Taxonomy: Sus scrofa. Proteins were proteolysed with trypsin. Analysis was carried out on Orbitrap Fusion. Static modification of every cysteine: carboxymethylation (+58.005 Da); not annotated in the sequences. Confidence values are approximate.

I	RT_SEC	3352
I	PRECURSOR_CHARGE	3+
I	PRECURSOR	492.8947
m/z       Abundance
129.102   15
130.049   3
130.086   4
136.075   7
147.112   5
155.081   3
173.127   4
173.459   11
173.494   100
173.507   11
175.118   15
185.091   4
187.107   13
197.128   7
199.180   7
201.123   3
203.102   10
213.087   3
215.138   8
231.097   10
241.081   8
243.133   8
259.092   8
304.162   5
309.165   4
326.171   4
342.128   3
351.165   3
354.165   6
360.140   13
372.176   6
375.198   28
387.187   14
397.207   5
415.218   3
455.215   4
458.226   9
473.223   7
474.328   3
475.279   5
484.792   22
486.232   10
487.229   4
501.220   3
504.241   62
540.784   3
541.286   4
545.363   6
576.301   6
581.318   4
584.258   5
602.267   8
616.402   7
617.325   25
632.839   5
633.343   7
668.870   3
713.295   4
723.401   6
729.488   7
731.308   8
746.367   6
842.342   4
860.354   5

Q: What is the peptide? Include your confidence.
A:
- TEELEEEIEAER | 99%

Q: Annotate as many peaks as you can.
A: 175.118: y1, 203.102: a2, 213.087: b2-H2O, 231.097: b2, 304.162: y2, 309.165: y5^2, 342.128: b3-H2O, 354.165: internal EEL-H2O, 360.140: b3, 372.176: internal EEL, 375.198: y3, 455.215: b4-H2O, 473.223: b4, 486.232: y4-H2O, 501.220: internal EELE, 504.241: y4, 584.258: b5-H2O, 602.267: b5, 617.325: y5, 713.295: b6-H2O, 731.308: b6, 746.367: y6, 842.342: b7-H2O, 860.354: b7

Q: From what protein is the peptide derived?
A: Myosin-4 (MYH4, Q9TV62), residues 1117 to 1128 (shared; other genes: 1).

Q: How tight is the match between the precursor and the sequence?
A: Calculated m/z 492.8949 implies an error of -0.3 ppm.

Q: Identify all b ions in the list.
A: b2, b3, b4, b5, b6 and b7.

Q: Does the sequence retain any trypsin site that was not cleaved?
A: None were missed.